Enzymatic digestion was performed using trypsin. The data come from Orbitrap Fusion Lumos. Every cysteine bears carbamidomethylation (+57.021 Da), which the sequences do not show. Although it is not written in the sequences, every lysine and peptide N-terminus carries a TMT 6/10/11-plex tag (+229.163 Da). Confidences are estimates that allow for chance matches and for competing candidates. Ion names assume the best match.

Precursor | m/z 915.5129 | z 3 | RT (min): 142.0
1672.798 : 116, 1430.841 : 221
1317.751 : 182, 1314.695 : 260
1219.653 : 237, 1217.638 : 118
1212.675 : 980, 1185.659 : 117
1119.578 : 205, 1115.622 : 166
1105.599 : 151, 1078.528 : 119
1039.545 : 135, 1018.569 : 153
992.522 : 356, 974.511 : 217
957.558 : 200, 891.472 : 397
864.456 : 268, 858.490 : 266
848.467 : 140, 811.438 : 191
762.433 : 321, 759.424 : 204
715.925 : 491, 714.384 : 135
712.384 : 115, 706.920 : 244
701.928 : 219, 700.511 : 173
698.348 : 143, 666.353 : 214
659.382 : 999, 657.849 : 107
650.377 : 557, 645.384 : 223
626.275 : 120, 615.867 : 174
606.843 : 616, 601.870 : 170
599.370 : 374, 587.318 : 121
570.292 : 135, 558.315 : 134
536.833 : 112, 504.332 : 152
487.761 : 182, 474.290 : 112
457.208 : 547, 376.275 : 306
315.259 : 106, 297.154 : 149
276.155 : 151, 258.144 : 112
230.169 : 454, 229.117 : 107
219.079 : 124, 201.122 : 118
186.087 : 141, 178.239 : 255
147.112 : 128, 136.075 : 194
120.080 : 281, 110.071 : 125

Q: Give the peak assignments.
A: 136.075 = immonium Y; 230.169 = intact tag; 376.275 = y1; 504.332 = y2; 558.315 = y8 2+; 599.370 = b4; 606.843 = y9 2+; 762.433 = b5; 848.467 = y5; 891.472 = b6; 974.511 = b7-H2O; 992.522 = b7; 1018.569 = y7; 1105.599 = b8; 1115.622 = y8; 1212.675 = y9; 1219.653 = b9

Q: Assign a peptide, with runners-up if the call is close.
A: AQGLYETINVTIPPGIQTDQK - near certain

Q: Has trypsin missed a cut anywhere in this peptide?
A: No site was missed.